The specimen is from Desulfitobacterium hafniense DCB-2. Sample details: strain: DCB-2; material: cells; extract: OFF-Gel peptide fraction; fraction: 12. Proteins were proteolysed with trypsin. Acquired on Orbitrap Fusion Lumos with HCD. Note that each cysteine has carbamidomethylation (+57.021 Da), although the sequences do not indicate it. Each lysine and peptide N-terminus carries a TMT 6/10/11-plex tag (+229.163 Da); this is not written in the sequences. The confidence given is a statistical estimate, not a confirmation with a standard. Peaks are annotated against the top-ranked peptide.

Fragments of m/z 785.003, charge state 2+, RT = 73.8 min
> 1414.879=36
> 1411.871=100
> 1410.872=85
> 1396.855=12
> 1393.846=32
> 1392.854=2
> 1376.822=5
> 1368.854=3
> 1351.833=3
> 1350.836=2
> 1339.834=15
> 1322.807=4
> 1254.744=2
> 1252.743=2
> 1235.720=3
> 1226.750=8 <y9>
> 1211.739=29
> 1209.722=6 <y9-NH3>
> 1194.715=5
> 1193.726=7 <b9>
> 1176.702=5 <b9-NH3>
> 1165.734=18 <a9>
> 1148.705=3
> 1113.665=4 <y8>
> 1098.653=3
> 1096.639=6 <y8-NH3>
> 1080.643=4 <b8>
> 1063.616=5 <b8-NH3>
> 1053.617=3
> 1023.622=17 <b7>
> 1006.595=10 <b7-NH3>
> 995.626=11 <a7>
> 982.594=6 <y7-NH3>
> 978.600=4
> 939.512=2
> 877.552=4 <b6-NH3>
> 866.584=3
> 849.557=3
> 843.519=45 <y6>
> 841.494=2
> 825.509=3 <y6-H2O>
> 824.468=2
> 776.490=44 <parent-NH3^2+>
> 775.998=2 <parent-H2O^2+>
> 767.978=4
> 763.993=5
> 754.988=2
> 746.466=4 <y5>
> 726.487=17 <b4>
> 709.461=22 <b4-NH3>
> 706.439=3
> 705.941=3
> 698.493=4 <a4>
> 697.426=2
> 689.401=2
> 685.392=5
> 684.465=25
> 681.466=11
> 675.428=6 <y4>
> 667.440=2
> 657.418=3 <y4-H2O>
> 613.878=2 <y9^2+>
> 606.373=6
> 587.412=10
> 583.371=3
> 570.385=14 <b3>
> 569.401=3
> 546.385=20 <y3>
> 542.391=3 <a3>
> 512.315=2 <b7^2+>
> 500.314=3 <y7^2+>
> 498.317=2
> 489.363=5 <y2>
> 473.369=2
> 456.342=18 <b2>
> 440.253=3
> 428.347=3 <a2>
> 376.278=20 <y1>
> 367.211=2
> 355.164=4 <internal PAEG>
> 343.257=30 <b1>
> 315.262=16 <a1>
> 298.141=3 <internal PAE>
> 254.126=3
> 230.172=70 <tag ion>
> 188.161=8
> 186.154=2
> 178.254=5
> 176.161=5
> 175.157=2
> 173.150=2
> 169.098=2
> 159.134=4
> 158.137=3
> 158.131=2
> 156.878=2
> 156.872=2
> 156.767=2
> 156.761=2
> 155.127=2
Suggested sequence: LLNRPAEGLK [high]
Mods: only the fixed ones; Monoisotopic mass: 1567.9816 Da; Explained intensity: 48%; Cleavages seen: 9 of 9; Taxon: Desulfitobacterium hafniense; Observed mass: 1567.991 Da